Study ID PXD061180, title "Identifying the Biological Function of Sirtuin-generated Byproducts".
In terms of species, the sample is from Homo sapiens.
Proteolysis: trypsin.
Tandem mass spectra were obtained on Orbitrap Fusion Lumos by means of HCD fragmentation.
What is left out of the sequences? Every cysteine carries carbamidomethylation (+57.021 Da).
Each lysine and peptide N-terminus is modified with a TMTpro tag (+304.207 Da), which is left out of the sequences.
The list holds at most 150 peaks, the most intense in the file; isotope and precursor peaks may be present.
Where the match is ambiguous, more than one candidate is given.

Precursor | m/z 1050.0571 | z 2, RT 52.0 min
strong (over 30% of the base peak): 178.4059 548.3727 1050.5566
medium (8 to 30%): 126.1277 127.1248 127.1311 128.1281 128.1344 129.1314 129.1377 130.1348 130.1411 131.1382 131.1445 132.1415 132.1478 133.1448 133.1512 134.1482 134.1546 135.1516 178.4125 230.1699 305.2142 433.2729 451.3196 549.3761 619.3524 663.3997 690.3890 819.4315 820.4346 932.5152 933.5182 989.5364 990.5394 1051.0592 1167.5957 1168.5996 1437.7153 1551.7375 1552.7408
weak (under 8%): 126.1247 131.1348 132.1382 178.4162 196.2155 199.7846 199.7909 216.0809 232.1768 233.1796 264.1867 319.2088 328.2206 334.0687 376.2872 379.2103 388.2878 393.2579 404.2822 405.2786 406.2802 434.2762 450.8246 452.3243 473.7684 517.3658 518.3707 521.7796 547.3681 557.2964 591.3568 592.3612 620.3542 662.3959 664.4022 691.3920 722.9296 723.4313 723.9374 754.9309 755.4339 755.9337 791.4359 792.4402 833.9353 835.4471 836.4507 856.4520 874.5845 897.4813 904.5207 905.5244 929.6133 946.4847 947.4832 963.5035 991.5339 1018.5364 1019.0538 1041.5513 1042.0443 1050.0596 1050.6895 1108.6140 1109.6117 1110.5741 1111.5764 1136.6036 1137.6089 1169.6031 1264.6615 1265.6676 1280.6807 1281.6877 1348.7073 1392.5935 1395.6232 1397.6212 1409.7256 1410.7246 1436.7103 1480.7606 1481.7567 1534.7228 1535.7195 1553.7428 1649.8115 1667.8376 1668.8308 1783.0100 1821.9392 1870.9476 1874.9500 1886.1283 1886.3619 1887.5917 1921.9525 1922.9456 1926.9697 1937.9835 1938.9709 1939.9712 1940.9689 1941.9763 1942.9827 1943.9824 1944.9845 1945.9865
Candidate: QWAEIGFQGDDPK - 99%
PTMs: only the fixed ones
Chemical formula: C83[13C]14H145N19[15N]4O28
Bond coverage: 11 of 12
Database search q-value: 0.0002
Organism: Homo sapiens
Precursor neutral mass: 2098.100 Da
Stretches of unproven order: G9-D10
Annotation:
126.1247	reporter
126.1277	reporter
127.1248	reporter
127.1311	reporter
128.1281	reporter
128.1344	reporter
129.1314	reporter
129.1377	reporter
130.1348	reporter
130.1411	reporter
131.1348	reporter
131.1382	reporter
131.1445	reporter
132.1382	reporter
132.1415	reporter
132.1478	reporter
133.1448	reporter
133.1512	reporter
134.1482	reporter
134.1546	reporter
135.1516	reporter
305.2142	intact tag
405.2786	a1
406.2802	a1 iso1
433.2729	b1
434.2762	b1 iso1
451.3196	y1
452.3243	y1 iso1
548.3727	y2
549.3761	y2 iso1
591.3568	a2
592.3612	a2 iso1
619.3524	b2
620.3542	b2 iso1
662.3959	a3
663.3997	y3
664.4022	y3 iso1
690.3890	b3
691.3920	b3 iso1
791.4359	a4
792.4402	a4 iso1
819.4315	b4
820.4346	b4 iso1
835.4471	y5
836.4507	y5 iso1
904.5207	a5
905.5244	a5 iso1
932.5152	b5
933.5182	b5 iso1
946.4847	y6-NH3
963.5035	y6
989.5364	b6
990.5394	b6 iso1
991.5339	b6 iso2
1041.5513	precursor-NH3++
1042.0443	precursor-NH3++ iso1
1050.0596	precursor++
1108.6140	a7
1110.5741	y7
1111.5764	y7 iso1
1136.6036	b7
1137.6089	b7 iso1
1167.5957	y8
1168.5996	y8 iso1
1169.6031	y8 iso2
1264.6615	b8
1265.6676	b8 iso1
1280.6807	y9
1281.6877	y9 iso1
1409.7256	y10
1436.7103	b10
1480.7606	y11
1481.7567	y11 iso1
1534.7228	b11-NH3
1535.7195	b11-NH3 iso1
1551.7375	b11
1649.8115	y12-NH3